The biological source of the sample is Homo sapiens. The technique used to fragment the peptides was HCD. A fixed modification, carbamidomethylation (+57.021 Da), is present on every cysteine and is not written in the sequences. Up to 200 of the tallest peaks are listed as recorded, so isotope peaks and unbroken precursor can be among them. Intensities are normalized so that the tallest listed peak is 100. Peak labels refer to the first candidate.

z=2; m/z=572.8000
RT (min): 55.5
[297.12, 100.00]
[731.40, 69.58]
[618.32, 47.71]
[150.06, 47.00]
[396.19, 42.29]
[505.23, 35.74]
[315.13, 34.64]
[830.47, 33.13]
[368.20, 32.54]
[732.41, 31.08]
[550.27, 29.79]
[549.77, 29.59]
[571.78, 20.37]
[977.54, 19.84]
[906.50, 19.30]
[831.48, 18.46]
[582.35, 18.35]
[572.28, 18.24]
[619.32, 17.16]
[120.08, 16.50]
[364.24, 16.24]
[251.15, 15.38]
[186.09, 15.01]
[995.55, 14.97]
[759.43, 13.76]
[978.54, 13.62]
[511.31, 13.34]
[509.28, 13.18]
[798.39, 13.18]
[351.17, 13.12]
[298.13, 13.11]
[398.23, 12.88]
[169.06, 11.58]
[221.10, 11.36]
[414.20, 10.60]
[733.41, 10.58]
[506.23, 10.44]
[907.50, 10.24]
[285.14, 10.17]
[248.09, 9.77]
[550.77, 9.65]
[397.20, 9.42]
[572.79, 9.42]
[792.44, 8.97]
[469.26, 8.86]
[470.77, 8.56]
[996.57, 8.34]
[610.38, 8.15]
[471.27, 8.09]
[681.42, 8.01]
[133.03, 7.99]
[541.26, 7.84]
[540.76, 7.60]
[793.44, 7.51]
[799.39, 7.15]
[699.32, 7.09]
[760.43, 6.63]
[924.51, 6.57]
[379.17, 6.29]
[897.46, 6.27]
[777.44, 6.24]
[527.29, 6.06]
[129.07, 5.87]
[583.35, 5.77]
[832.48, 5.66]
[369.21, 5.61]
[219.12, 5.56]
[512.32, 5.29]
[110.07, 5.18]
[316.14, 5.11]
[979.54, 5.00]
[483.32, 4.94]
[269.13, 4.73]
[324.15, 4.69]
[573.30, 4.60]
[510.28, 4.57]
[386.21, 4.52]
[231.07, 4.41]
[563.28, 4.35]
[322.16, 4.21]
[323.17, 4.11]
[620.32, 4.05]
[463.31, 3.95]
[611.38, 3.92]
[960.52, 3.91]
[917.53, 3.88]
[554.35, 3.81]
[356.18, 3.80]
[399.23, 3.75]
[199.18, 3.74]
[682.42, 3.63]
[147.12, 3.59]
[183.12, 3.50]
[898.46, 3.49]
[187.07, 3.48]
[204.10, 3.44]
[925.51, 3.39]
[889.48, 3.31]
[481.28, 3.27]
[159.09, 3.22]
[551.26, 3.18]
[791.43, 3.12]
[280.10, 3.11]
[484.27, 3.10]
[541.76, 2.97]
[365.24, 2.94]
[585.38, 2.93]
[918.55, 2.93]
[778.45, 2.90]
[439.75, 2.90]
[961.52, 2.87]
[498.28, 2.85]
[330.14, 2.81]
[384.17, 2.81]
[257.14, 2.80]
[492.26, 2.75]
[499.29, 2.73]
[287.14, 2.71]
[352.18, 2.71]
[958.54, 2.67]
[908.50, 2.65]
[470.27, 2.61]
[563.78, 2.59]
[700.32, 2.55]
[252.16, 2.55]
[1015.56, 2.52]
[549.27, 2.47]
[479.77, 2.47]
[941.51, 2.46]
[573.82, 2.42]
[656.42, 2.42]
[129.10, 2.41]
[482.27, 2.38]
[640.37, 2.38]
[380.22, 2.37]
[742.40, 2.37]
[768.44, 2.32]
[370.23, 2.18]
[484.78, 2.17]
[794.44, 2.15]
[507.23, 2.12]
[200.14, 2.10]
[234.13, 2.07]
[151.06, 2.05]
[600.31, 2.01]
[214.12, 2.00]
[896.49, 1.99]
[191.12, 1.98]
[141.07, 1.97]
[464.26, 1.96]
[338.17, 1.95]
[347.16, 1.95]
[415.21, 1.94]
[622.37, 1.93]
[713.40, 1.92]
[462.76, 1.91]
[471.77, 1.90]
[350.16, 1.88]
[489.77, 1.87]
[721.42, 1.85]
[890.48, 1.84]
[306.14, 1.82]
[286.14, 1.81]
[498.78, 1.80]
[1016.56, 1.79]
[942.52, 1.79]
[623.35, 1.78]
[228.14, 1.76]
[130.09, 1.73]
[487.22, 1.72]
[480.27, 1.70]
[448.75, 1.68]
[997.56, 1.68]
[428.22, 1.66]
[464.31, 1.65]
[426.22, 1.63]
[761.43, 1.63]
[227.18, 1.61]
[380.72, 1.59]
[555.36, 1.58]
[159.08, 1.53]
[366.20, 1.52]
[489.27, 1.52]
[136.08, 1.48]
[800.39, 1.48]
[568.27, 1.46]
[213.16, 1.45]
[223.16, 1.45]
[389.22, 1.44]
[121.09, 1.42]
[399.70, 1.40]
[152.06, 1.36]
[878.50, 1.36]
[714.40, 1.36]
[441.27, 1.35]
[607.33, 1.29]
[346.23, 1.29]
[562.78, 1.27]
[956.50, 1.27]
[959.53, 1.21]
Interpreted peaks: 150.06 y1 +M; 221.10 y2 +A; 505.23 y4 +HF; 618.32 y5 +L; 731.40 y6 +L; 366.20 y6++; 830.47 y7 +V; 958.54 y8 +Q; 479.77 y8++; 1015.56 y9 +G; 187.07 b2 +EG; 315.13 b3 +Q; 414.20 b4 +V; 527.29 b5 +L; 640.37 b6 +L; 777.44 b7 +H; 389.22 b7++; 924.51 b8 +F; 462.76 b8++; 995.55 b9 +A; 498.28 b9++; 350.16 y3-H2O; 487.22 y4-H2O; 941.51 y8-NH3; 169.06 b2-H2O; 297.12 b3-H2O; 396.19 b4-H2O; 509.28 b5-H2O; 622.37 b6-H2O; 623.35 b6-NH3; 759.43 b7-H2O; 380.22 b7-H2O++; 906.50 b8-H2O; 977.54 b9-H2O; 489.27 b9-H2O++; 159.08 a2; 287.14 a3; 386.21 a4; 499.29 a5; 186.09 internal GQ; 191.12 internal FA-CO; 199.18 internal LL-CO; 200.14 internal QV-CO; 213.16 internal VL; 219.12 internal FA; 223.16 internal LH-CO; 227.18 internal LL; 228.14 internal QV; 251.15 internal LH; 257.14 internal HF-CO; 285.14 internal HF; 356.18 internal HFA; 364.24 internal LLH; 398.23 internal LHF; 469.26 internal LHFA; 511.31 internal LLHF; 110.07 imm(H); 120.08 imm(F); 121.09 imm(F) isotope; 151.06 y1 isotope; 252.16 internal LH isotope; 286.14 internal HF isotope; 298.13 b3-H2O isotope; 316.14 b3 isotope; 365.24 internal LLH isotope; 380.72 b7-H2O++ isotope; 397.20 b4-H2O isotope; 399.23 internal LHF isotope; 415.21 b4 isotope; 470.27 internal LHFA isotope; 480.27 y8++ isotope; 489.77 b9-H2O++ isotope; 498.78 b9++ isotope; 506.23 y4 isotope; 510.28 b5-H2O isotope; 512.32 internal LLHF isotope; 619.32 y5 isotope; 620.32 y5 2nd isotope; 732.41 y6 isotope; 733.41 y6 2nd isotope; 760.43 b7-H2O isotope; 761.43 b7-H2O 2nd isotope; 831.48 y7 isotope; 832.48 y7 2nd isotope; 907.50 b8-H2O isotope; 908.50 b8-H2O 2nd isotope; 925.51 b8 isotope; 942.52 y8-NH3 isotope; 978.54 b9-H2O isotope; 979.54 b9-H2O 2nd isotope; 1016.56 y9 isotope
Call: EGQVLLHFAM [0.99]
Formula: C52H81N13O14S | Matched intensity: 64% | Source protein: Cytosolic iron-sulfur assembly component 3 (CIAO3, Q9H6Q4) | Residues: 357-366 | Species: Homo sapiens | Observed mass: 1143.585 Da